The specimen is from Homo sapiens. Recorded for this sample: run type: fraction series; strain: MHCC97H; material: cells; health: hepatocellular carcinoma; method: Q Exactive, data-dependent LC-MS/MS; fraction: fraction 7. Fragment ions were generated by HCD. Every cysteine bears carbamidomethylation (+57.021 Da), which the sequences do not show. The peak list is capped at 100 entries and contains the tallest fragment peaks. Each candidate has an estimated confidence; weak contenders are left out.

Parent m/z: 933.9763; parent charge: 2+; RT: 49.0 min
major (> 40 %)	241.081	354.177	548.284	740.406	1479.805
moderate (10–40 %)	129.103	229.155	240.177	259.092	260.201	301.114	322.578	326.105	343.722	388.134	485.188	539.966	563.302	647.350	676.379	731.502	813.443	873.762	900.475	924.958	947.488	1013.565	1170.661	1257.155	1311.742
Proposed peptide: (+42.01)-SEEPAGQILSHLSSELK [0.99]
Mods: acetylation on the N-terminus
Chemical formula: C80H131N21O30
Calculated mass: 1865.9371 Da
Explained intensity: 69%
Taxon: Homo sapiens
Order not fixed by the main ion series: S1-E2, G6-I8, S13-E15, L16-K17
Identified fragments: [(260.201, "y2"), (563.302, "y5"), (676.379, "y6"), (813.443, "y7"), (900.475, "y8"), (1013.565, "y9"), (1311.742, "y12"), (1479.805, "y14"), (740.406, "y14++"), (259.092, "b2"), (388.134, "b3"), (485.188, "b4"), (129.103, "y1-H2O"), (647.350, "y12-H2O++"), (241.081, "b2-H2O"), (924.958, "precursor-H2O++"), (354.177, "PAGQ internal")]